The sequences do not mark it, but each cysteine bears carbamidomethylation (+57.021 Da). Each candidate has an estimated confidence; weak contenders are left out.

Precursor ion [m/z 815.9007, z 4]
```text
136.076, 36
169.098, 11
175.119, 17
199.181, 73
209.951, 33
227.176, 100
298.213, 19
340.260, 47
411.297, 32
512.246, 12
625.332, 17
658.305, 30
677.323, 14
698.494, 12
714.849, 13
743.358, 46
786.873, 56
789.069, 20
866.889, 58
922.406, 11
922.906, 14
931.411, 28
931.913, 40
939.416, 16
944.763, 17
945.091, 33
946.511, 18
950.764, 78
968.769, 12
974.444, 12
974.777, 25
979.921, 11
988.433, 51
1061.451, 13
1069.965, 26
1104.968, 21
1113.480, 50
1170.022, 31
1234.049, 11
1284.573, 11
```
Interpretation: LLLAPANTQLSYNECSGLSTQNHANHNHR, near certain, 99%
Calculated monoisotopic mass: 3259.5541 Da
Intensity explained: 86%
Bonds covered: 17 of 28
Protein match: Peroxisome proliferator-activated receptor gamma coactivator 1-alpha (PPARGC1A, Q9UBK2)
Position in protein: 147-175
Taxon: Homo sapiens
Neutral mass: 3259.574 Da
Annotated peaks: [(175.119, "y1"), (677.323, "y5"), (658.305, "y11++"), (714.849, "y12++"), (743.358, "y13++"), (786.873, "y14++"), (866.889, "y15++"), (931.411, "y16++"), (988.433, "y17++"), (1069.965, "y18++"), (1113.480, "y19++"), (1170.022, "y20++"), (1234.049, "y21++"), (1284.573, "y22++"), (950.764, "y25+++"), (974.444, "y26+++"), (227.176, "b2"), (340.260, "b3"), (411.297, "b4"), (922.406, "y16-H2O++"), (922.906, "y16-NH3++"), (979.921, "y17-NH3++"), (1061.451, "y18-NH3++"), (1104.968, "y19-NH3++"), (199.181, "a2"), (169.098, "internal-AP"), (298.213, "internal-LLA"), (512.246, "internal-PANTQ"), (625.332, "internal-PANTQL"), (136.076, "immonium Y"), (931.913, "y16++ isotope"), (974.777, "y26+++ isotope")]

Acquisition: The sample material stems from Homo sapiens. Sample conditions: strain: U2OS; material: cells; method: Q Exactive HF; fraction: F5. Peptides were generated by digestion with trypsin. The data were collected using HCD fragmentation.